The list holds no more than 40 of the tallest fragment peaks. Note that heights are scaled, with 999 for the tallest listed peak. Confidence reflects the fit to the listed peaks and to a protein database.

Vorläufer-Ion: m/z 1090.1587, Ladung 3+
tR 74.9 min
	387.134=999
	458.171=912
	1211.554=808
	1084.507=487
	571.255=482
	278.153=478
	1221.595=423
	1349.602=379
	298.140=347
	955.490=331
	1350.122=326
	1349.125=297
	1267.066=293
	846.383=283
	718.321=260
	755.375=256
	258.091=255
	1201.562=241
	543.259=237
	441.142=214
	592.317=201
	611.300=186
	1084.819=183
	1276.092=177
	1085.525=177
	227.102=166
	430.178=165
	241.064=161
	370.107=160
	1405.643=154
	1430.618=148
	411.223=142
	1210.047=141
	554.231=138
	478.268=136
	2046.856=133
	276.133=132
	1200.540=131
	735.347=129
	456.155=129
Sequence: C(cam)PESLFQPSFLGM(ox)ESC(triox)GIHETVYNSIMK
Confidence in the match: 0.30
Neutral mass: 3267.454 Da
Fragment matches:
| m/z | ion |
|---|---|
| 387.134 | b(3)+ |
| 278.153 | y(2)+ |
| 1221.595 | y(10)+ |
| 955.490 | y(8)+ |
| 755.375 | y(6)+ |
| 258.091 | b(2)+ |
| 592.317 | y(5)+ |
| 611.300 | y(10)++ |
| 478.268 | y(4)+ |
| 456.155 | b(4)-H2O+ |

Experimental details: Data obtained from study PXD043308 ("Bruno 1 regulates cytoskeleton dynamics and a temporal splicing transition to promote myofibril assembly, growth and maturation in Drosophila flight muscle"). The sample is from Drosophila melanogaster. Sample conditions: material: flight muscle. The proteins underwent trypsin digestion. Data were collected with HCD fragmentation on Q Exactive HF.